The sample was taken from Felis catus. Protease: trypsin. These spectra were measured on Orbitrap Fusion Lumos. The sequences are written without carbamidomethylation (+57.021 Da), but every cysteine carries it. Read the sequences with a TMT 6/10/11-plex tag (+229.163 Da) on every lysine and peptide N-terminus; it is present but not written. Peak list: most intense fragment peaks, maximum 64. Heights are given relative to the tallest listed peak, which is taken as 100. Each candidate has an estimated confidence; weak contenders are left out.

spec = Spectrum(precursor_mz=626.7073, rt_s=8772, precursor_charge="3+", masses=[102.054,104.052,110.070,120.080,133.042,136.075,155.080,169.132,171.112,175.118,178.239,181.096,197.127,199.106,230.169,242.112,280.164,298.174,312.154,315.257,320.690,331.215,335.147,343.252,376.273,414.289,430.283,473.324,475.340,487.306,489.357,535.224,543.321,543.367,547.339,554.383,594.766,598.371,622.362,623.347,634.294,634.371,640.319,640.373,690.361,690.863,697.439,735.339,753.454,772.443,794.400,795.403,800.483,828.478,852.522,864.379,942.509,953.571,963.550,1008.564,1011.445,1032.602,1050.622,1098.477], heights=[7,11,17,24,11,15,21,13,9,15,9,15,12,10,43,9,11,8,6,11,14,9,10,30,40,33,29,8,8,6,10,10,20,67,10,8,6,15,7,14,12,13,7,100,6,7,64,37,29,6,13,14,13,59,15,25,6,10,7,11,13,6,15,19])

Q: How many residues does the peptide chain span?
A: It has 16 residues.

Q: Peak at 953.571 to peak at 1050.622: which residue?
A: The spacing of 97.051 matches proline (P), whose residue mass is 97.053.

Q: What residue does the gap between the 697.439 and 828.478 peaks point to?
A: That is a gap of 131.039, so it matches methionine (M) (residue mass 131.040).

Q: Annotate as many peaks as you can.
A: [(175.118, "y1 +R"), (543.321, "y5"), (640.373, "y6 +P"), (320.690, "y6++"), (753.454, "y7 +I"), (852.522, "y8 +V"), (953.571, "y9 +T"), (1050.622, "y10 +P"), (331.215, "b1 +T"), (430.283, "b2 +V"), (543.367, "b3 +I"), (697.439, "b5 +PG"), (828.478, "b6 +M"), (622.362, "y6-H2O"), (623.347, "y6-NH3"), (1008.564, "b8-H2O"), (800.483, "a6"), (155.080, "internal PG"), (171.112, "internal GL"), (181.096, "internal PT-H2O"), (199.106, "internal PT"), (280.164, "internal PTV-H2O"), (298.174, "internal PTV"), (104.052, "M immonium"), (230.169, "tag ion")]

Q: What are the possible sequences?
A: TVIPGMPTVIPPGLTR
Estimated confidence: 99%